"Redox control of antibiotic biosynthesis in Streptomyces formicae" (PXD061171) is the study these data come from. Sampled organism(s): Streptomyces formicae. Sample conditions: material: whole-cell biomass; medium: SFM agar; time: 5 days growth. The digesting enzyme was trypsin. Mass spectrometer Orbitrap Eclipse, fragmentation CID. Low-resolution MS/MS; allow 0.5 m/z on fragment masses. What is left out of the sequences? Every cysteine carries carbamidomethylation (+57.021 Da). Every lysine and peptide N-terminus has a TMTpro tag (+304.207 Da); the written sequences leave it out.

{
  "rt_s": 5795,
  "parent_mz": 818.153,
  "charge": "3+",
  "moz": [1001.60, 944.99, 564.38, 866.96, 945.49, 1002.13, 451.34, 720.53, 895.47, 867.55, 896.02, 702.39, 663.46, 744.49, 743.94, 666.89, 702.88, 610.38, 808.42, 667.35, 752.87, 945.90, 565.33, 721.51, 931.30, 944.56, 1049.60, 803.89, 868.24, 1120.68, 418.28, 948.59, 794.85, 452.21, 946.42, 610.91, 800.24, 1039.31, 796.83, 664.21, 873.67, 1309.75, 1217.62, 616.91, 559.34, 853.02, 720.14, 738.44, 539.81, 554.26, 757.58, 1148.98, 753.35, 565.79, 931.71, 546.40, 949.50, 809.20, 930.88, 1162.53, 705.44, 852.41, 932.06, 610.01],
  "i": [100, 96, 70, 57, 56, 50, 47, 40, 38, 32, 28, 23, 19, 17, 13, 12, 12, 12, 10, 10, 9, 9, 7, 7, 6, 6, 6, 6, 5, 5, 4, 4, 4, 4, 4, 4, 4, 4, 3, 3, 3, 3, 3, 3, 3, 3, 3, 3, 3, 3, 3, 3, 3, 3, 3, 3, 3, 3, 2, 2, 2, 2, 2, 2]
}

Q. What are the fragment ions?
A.
1001.60,b16^2
944.99,b15^2
564.38,y2
866.96,b13^2
451.34,y1
720.53,y4
895.47,b14^2
663.46,y3
743.94,b11-18^2
666.89,b9^2
702.88,b10^2
610.38,b8^2
808.42,b12-18^2
752.87,b11^2
565.33,y2 iso1
721.51,y4 iso1
1049.60,y7
1120.68,y8
418.28,b1
948.59,y6
452.21,y1 iso1
546.40,y2-18
949.50,y6 iso1

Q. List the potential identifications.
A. LPHYAGYLIATEVGVLK
Confidence in the match: secure, 99%

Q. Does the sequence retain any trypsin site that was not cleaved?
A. Count: 0.

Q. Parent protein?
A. Phosphoglycerate kinase (pgk, A0A291Q5S5), residues 168 to 184.